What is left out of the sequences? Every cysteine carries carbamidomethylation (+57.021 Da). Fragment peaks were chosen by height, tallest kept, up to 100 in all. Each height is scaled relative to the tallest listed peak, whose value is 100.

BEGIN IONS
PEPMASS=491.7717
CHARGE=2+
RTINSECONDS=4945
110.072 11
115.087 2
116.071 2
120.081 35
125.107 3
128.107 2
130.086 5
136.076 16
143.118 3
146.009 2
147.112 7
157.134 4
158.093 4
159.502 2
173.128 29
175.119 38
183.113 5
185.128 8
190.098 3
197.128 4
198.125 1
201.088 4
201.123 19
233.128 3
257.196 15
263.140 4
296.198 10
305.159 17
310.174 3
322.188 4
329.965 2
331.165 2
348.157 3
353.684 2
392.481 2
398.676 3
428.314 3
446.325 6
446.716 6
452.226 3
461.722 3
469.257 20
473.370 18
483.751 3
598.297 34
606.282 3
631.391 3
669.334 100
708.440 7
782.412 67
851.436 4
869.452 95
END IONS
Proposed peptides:
1. LSLAEFFR (very high, 99%)
Molecular formula: C47H71N11O12 | Cleavages seen: 7 of 7 | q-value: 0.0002 | Protein: Cytochrome P450 6k1 (552418, A0A7M7R984) | Location: 59-66 | Protein's organism: Apis mellifera
Peak identities: 175.119 (y_1) | 322.188 (y_2) | 469.257 (y_3) | 598.297 (y_4) | 669.334 (y_5) | 782.412 (y_6) | 869.452 (y_7) | 201.123 (b_2) | 158.093 (y_1-NH3) | 305.159 (y_2-NH3) | 452.226 (y_3-NH3) | 851.436 (y_7-H2O) | 183.113 (b_2-H2O) | 296.198 (b_3-H2O) | 173.128 (a_2) | 157.134 (internal LA-CO) | 185.128 (internal LA) | 201.088 (internal AE) | 348.157 (internal AEF) | 120.081 (imm. F)

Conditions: The material is from Apis mellifera. The digest was prepared with trypsin. Data acquired on Q Exactive.